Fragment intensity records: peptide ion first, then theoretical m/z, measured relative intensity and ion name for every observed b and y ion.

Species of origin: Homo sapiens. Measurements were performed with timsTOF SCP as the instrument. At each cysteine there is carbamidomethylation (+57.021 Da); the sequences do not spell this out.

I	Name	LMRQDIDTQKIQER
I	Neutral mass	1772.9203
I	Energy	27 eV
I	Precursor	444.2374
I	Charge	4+
<p m="304.1616" h="255"/> [y2]
<p m="401.2325" h="90"/> [y6^2]
<p m="401.2329" h="187"/> [b3]
<p m="432.2201" h="1000"/> [y3]
<p m="451.7563" h="187"/> [y7^2]
<p m="487.2422" h="130"/> [b8^2]
<p m="509.2698" h="263"/> [y8^2]
<p m="529.2915" h="166"/> [b4]
<p m="545.3042" h="374"/> [y4]
<p m="565.8118" h="363"/> [y9^2]
<p m="615.3190" h="176"/> [b10^2]
<p m="644.3185" h="317"/> [b5]
<p m="673.3992" h="349"/> [y5]
<p m="687.3546" h="334"/> [y11^2]
<p m="757.4025" h="237"/> [b6]
<p m="800.4116" h="234"/> [b13^2]
<p m="801.4577" h="151"/> [y6]
<p m="872.4294" h="205"/> [b7]

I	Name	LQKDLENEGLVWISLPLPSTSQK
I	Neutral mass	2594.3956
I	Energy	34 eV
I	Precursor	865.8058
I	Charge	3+
<p m="324.1716" h="471"/> [y6^2]
<p m="362.2034" h="208"/> [y3]
<p m="370.2449" h="166"/> [b3]
<p m="429.2400" h="1000"/> [y8^2]
<p m="463.2511" h="374"/> [y4]
<p m="485.7456" h="289"/> [b8^2]
<p m="485.7820" h="497"/> [y9^2]
<p m="514.2563" h="342"/> [b9^2]
<p m="529.2980" h="535"/> [y10^2]
<p m="570.7984" h="155"/> [b10^2]
<p m="585.8401" h="337"/> [y11^2]
<p m="620.3326" h="353"/> [b11^2]
<p m="647.3359" h="529"/> [y6]
<p m="678.8797" h="417"/> [y12^2]
<p m="713.3723" h="374"/> [b12^2]
<p m="727.3985" h="112"/> [b6]
<p m="760.4199" h="128"/> [y7]
<p m="769.9143" h="198"/> [b13^2]
<p m="813.4303" h="300"/> [b14^2]
<p m="813.4667" h="48"/> [y15^2]
<p m="841.4414" h="139"/> [b7]
<p m="857.4727" h="898"/> [y8]
<p m="869.9724" h="390"/> [b15^2]
<p m="877.9880" h="289"/> [y16^2]
<p m="918.4987" h="241"/> [b16^2]
<p m="970.4840" h="289"/> [b8]
<p m="970.5568" h="53"/> [y9]
<p m="975.0408" h="556"/> [b17^2]
<p m="999.5308" h="267"/> [y18^2]
<p m="1057.5887" h="315"/> [y10]
<p m="1170.6729" h="118"/> [y11]
<p m="1241.6631" h="300"/> [y22^2]
<p m="1425.7373" h="257"/> [b12]

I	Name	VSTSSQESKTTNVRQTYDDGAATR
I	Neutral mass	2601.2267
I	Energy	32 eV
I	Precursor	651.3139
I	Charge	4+
<p m="276.1666" h="209"/> [y2]
<p m="347.2037" h="609"/> [y3]
<p m="418.2408" h="418"/> [y4]
<p m="475.2623" h="982"/> [y5]
<p m="590.2780" h="536"/> [b6]
<p m="590.2892" h="709"/> [y6]
<p m="627.2971" h="400"/> [y11^2]
<p m="676.8313" h="764"/> [y12^2]
<p m="705.3162" h="182"/> [y7]
<p m="784.3766" h="209"/> [y14^2]
<p m="834.9005" h="500"/> [y15^2]
<p m="868.3795" h="1000"/> [y8]
<p m="898.9479" h="400"/> [y16^2]
<p m="942.4639" h="364"/> [y17^2]
<p m="969.4272" h="627"/> [y9]
<p m="1006.9796" h="591"/> [b18^2]
<p m="1006.9852" h="382"/> [y18^2]

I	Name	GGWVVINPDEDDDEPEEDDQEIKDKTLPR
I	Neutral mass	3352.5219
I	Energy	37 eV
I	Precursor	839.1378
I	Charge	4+
<p m="272.1717" h="615"/> [y2]
<p m="301.1295" h="500"/> [b3]
<p m="365.2163" h="221"/> [y6^2]
<p m="400.1979" h="713"/> [b4]
<p m="429.2638" h="541"/> [y7^2]
<p m="486.3035" h="188"/> [y4]
<p m="499.2664" h="549"/> [b5]
<p m="612.3504" h="1000"/> [b6]
<p m="614.3564" h="287"/> [y10^2]
<p m="614.3984" h="565"/> [y5]
<p m="726.3933" h="623"/> [b7]
<p m="729.3834" h="869"/> [y12^2]
<p m="729.4254" h="410"/> [y6]
<p m="793.9047" h="524"/> [y13^2]
<p m="857.5203" h="484"/> [y7]
<p m="858.4260" h="467"/> [y14^2]
<p m="906.9523" h="598"/> [y15^2]
<p m="970.6044" h="402"/> [y8]
<p m="971.4736" h="738"/> [y16^2]
<p m="1028.9871" h="74"/> [y17^2]
<p m="1182.5426" h="205"/> [b11]
<p m="1266.0488" h="410"/> [y21^2]

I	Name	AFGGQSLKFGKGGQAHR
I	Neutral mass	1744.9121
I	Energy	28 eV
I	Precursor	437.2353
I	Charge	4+
<p m="312.1779" h="267"/> [y2]
<p m="313.1619" h="705"/> [y6^2]
<p m="377.2094" h="857"/> [y7^2]
<p m="383.2150" h="705"/> [y3]
<p m="405.7201" h="771"/> [y8^2]
<p m="479.2543" h="1000"/> [y9^2]
<p m="511.2736" h="419"/> [y4]
<p m="543.3018" h="876"/> [y10^2]
<p m="568.2950" h="409"/> [y5]
<p m="599.8438" h="514"/> [y11^2]
<p m="618.3302" h="657"/> [b13^2]
<p m="625.3165" h="962"/> [y6]
<p m="643.3598" h="733"/> [y12^2]
<p m="753.4114" h="438"/> [y7]
<p m="764.4106" h="943"/> [y15^2]
<p m="810.4329" h="324"/> [y8]
<p m="957.5013" h="505"/> [y9]
<p m="1085.5963" h="229"/> [y10]

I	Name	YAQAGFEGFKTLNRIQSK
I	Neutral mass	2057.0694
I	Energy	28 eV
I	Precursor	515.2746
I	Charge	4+
<p m="362.2034" h="303"/> [y3]
<p m="363.1663" h="358"/> [b3]
<p m="475.2875" h="523"/> [y4]
<p m="480.2853" h="807"/> [y8^2]
<p m="544.3328" h="284"/> [y9^2]
<p m="617.8669" h="771"/> [y10^2]
<p m="631.3886" h="193"/> [y5]
<p m="646.3777" h="936"/> [y11^2]
<p m="745.4315" h="293"/> [y6]
<p m="784.4332" h="220"/> [y13^2]
<p m="812.9439" h="349"/> [y14^2]
<p m="848.4625" h="1000"/> [y15^2]
<p m="848.9439" h="349"/> [b15^2]
<p m="858.5156" h="431"/> [y7]
<p m="912.4918" h="422"/> [y16^2]
<p m="959.5632" h="174"/> [y8]

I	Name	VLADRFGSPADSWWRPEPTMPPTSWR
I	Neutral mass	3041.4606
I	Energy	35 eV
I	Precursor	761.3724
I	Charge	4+
<p m="372.1954" h="1000"/> [y6^2]
<p m="507.7720" h="577"/> [b10^2]
<p m="536.7659" h="321"/> [y9^2]
<p m="549.2780" h="641"/> [y4]
<p m="555.3250" h="808"/> [b5]
<p m="608.8015" h="301"/> [b12^2]
<p m="646.3307" h="731"/> [y5]
<p m="701.8411" h="423"/> [b13^2]
<p m="743.3835" h="673"/> [y6]
<p m="759.4148" h="128"/> [b7]
<p m="820.9037" h="199"/> [y13^2]
<p m="846.4468" h="237"/> [b8]
<p m="957.4594" h="551"/> [y15^2]
<p m="985.9790" h="526"/> [b17^2]
<p m="1085.0293" h="346"/> [b19^2]
<p m="1142.5338" h="160"/> [y19^2]

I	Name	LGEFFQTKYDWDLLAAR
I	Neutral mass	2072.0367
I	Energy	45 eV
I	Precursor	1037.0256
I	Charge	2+
<p m="246.1561" h="1000"/> [y2]
<p m="430.2773" h="107"/> [y4]
<p m="447.2238" h="536"/> [b4]
<p m="543.3613" h="405"/> [y5]
<p m="594.2922" h="512"/> [b5]
<p m="722.3508" h="798"/> [b6]
<p m="844.4676" h="393"/> [y7]
<p m="1122.5579" h="286"/> [y9]

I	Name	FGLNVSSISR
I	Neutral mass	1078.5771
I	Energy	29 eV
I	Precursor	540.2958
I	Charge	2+
<p m="262.1510" h="132"/> [y2]
<p m="318.1812" h="157"/> [b3]
<p m="375.2350" h="80"/> [y3]
<p m="432.2242" h="91"/> [b4]
<p m="462.2671" h="237"/> [y4]
<p m="531.2925" h="164"/> [b5]
<p m="549.2991" h="1000"/> [y5]
<p m="648.3675" h="333"/> [y6]
<p m="762.4105" h="144"/> [y7]
<p m="875.4945" h="203"/> [y8]
<p m="932.5160" h="137"/> [y9]

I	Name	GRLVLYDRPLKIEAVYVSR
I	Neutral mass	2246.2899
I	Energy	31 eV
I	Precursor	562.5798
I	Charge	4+
<p m="214.1299" h="171"/> [b2]
<p m="262.1510" h="408"/> [y2]
<p m="262.6450" h="160"/> [y4^2]
<p m="270.1868" h="144"/> [b5^2]
<p m="327.2139" h="231"/> [b3]
<p m="347.6978" h="150"/> [y6^2]
<p m="361.2194" h="692"/> [y3]
<p m="426.2823" h="310"/> [b4]
<p m="487.2825" h="385"/> [b8^2]
<p m="524.2827" h="910"/> [y4]
<p m="532.8086" h="137"/> [y9^2]
<p m="535.8089" h="317"/> [b9^2]
<p m="539.3664" h="258"/> [b5]
<p m="592.3510" h="516"/> [b10^2]
<p m="623.3511" h="1000"/> [y5]
<p m="656.3984" h="908"/> [b11^2]
<p m="694.3882" h="521"/> [y6]
<p m="702.4297" h="271"/> [b6]
<p m="712.9404" h="190"/> [b12^2]
<p m="715.9276" h="54"/> [y12^2]
<p m="773.4410" h="88"/> [y13^2]
<p m="777.4617" h="338"/> [b13^2]
<p m="812.9803" h="242"/> [b14^2]
<p m="817.4567" h="90"/> [b7]
<p m="823.4308" h="365"/> [y7]
<p m="854.9727" h="67"/> [y14^2]
<p m="862.5145" h="123"/> [b15^2]
<p m="936.5149" h="98"/> [y8]
<p m="973.5578" h="67"/> [b8]
<p m="1183.6946" h="44"/> [b10]

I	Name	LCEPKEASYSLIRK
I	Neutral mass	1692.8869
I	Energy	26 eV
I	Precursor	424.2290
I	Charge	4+
<p m="265.1947" h="92"/> [y4^2]
<p m="274.1220" h="504"/> [b2]
<p m="303.2139" h="248"/> [y2]
<p m="308.7107" h="330"/> [y5^2]
<p m="390.2423" h="816"/> [y6^2]
<p m="403.1646" h="670"/> [b3]
<p m="416.2980" h="789"/> [y3]
<p m="458.2157" h="449"/> [b8^2]
<p m="469.2769" h="542"/> [y8^2]
<p m="529.3820" h="477"/> [y4]
<p m="533.7982" h="440"/> [y9^2]
<p m="597.8457" h="477"/> [y10^2]
<p m="616.4141" h="1000"/> [y5]
<p m="628.3123" h="789"/> [b5]
<p m="646.3721" h="569"/> [y11^2]
<p m="779.4774" h="927"/> [y6]
<p m="915.4241" h="83"/> [b8]
<p m="937.5466" h="495"/> [y8]